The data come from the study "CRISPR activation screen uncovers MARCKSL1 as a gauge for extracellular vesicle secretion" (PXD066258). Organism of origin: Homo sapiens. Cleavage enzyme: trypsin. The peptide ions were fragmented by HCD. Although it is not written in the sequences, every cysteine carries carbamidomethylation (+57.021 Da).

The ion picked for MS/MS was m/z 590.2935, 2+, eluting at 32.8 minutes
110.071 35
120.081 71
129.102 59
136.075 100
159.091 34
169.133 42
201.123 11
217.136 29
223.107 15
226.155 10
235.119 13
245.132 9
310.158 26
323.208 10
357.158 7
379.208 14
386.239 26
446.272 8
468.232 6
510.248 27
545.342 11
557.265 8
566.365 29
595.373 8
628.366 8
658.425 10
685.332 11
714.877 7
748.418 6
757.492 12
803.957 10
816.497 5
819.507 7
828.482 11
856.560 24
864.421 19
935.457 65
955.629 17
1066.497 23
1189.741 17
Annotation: y3 379.208; y4 510.248; y5 864.421; y6 935.457; y6++ 468.232; y7 1066.497; b2 245.132; a2 217.136; immonium F 120.081
Assignment: LMAK[Biotin]MGFR
Confidence: 0.90
Modified residues: biotinylation on K4 | Calculated monoisotopic mass: 1178.5763 Da | Share of listed intensity explained: 31% | Backbone bonds with an ion: 5 of 7 | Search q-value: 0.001 | From protein: Cap-specific mRNA (nucleoside-2'-O-)-methyltransferase 1 (CMTR1, Q8N1G2) | Location: 94-101 | Neutral mass: 1178.572 Da | Order not shown by the fragments: G6-R8